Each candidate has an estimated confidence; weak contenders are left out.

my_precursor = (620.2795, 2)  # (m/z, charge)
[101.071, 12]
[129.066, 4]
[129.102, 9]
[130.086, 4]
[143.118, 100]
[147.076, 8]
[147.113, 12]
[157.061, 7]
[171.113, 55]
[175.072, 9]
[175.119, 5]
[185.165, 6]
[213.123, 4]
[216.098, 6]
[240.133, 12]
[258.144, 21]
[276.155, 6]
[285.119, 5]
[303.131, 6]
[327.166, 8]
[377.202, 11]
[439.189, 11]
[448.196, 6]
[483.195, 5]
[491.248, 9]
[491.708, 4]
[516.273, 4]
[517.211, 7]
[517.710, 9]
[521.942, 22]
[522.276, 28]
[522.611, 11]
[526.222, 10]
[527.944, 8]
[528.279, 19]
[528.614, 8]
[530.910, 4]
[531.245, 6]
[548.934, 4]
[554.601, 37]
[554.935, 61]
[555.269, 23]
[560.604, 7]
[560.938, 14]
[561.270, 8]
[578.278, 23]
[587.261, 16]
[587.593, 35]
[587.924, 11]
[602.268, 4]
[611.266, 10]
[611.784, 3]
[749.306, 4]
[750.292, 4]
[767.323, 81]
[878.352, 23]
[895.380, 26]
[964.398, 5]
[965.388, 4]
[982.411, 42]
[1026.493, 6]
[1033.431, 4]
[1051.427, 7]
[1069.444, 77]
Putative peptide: GISSDGTAN[Deamidated]MTGK - tentative, 55%; alternatively something unlisted - tentative, 45%
Peak labels:
| m/z | ion |
|---|---|
| 147.11 | y1 |
| 895.38 | y9 |
| 448.20 | y9++ |
| 982.41 | y10 |
| 491.71 | y10++ |
| 1069.44 | y11 |
| 171.11 | b2 |
| 258.14 | b3 |
| 129.10 | y1-H2O |
| 130.09 | y1-NH3 |
| 303.13 | y6-NH3++ |
| 878.35 | y9-NH3 |
| 439.19 | y9-H2O++ |
| 964.40 | y10-H2O |
| 965.39 | y10-NH3 |
| 483.20 | y10-NH3++ |
| 1051.43 | y11-H2O |
| 526.22 | y11-H2O++ |
| 240.13 | b3-H2O |
| 327.17 | b4-H2O |
| 143.12 | a2 |
| 147.08 | int. SS-CO |
| 157.06 | int. SS-H2O |
| 175.07 | int. SS |

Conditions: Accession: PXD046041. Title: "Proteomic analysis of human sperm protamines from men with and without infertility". The sample originates from Homo sapiens. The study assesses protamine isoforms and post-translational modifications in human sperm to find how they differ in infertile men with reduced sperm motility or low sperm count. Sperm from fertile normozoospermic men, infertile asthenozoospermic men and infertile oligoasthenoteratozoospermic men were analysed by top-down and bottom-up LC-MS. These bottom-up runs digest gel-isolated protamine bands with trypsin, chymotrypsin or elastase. The enzyme used for digestion was trypsin. Measured on Orbitrap Fusion Lumos.